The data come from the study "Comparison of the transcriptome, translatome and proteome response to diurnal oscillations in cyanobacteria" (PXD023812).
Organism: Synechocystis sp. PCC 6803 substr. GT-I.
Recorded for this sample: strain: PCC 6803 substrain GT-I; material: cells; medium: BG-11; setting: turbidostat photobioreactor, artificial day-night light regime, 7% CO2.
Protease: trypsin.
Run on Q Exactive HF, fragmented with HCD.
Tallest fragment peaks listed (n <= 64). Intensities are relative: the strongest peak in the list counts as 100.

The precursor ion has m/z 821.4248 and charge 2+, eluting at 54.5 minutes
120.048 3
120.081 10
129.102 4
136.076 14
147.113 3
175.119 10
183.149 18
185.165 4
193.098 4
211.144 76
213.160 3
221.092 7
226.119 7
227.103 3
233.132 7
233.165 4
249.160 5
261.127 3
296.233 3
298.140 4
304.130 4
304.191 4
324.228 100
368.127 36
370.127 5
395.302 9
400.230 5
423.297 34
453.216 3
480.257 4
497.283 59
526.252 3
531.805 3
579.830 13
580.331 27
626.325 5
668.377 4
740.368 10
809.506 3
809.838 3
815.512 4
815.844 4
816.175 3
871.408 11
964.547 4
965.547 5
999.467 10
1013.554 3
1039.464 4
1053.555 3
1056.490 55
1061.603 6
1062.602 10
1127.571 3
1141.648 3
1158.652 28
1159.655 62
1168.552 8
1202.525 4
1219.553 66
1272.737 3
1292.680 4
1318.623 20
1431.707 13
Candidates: {"(+26)-IALVYGQMNEPPGAR": 0.85}
Mods: an acetaldehyde adduct on the N-terminus
Calculated mass: 1640.8345 Da
Share of listed intensity explained: 65%
Cleavages seen: 11 of 14
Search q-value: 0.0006
Protein match: ATP synthase subunit beta (atpD, P26527)
Species: Synechocystis sp.
Observed mass: 1640.835 Da
Residues whose order the peaks leave open: I1-A2, P12-A14
Identified fragments:
136.08	Imm-Y
175.12	y1
183.15	a2
185.17	LV-CO internal
193.10	YG-CO internal
211.14	b2
213.16	LV internal
221.09	YG internal
226.12	PGA internal
227.10	EP internal
296.23	a3
324.23	b3
395.30	a4
400.23	y4
423.30	b4
480.26	y5-NH3
497.28	y5
626.33	y6
740.37	y7
871.41	y8
999.47	y9
1039.46	y10-NH3
1056.49	y10
1202.53	y11-NH3
1219.55	y11
1318.62	y12
1431.71	y13